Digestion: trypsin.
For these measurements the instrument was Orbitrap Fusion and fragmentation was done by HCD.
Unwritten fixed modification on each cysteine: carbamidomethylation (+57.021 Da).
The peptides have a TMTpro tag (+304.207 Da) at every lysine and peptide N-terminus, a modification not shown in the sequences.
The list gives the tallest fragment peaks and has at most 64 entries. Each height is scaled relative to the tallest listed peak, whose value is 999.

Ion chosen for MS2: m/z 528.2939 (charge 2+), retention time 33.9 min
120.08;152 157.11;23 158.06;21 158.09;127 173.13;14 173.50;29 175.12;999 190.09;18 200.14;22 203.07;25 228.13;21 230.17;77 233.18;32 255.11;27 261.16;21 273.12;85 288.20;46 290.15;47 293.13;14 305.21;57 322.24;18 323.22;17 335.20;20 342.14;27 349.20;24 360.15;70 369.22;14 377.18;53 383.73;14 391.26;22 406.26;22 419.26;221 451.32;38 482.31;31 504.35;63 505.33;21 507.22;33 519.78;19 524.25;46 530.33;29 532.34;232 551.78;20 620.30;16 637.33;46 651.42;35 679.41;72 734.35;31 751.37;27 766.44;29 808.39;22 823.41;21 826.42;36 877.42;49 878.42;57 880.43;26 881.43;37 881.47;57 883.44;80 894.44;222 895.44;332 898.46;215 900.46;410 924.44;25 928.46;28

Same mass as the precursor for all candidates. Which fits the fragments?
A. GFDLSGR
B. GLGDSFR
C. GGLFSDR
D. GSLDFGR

Option C. Count of matched b and y ions: 2 for A, 4 for B, 10 for C and 2 for D.

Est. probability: 98%
Identified fragments:
| m/z | ion |
|---|---|
| 120.08 | Imm-F |
| 157.11 | y1-H2O |
| 158.09 | y1-NH3 |
| 175.12 | y1 |
| 203.07 | internal SD |
| 261.16 | internal LF |
| 273.12 | y2-NH3 |
| 290.15 | y2 |
| 305.21 | intact tag |
| 360.15 | y3-NH3 |
| 377.18 | y3 |
| 391.26 | a2 |
| 419.26 | b2 |
| 504.35 | a3 |
| 507.22 | y4-NH3 |
| 519.78 | precursor-NH3 2+ |
| 524.25 | y4 |
| 532.34 | b3 |
| 620.30 | y5-NH3 |
| 637.33 | y5 |
| 651.42 | a4 |
| 679.41 | b4 |
| 766.44 | b5 |
| 881.47 | b6 |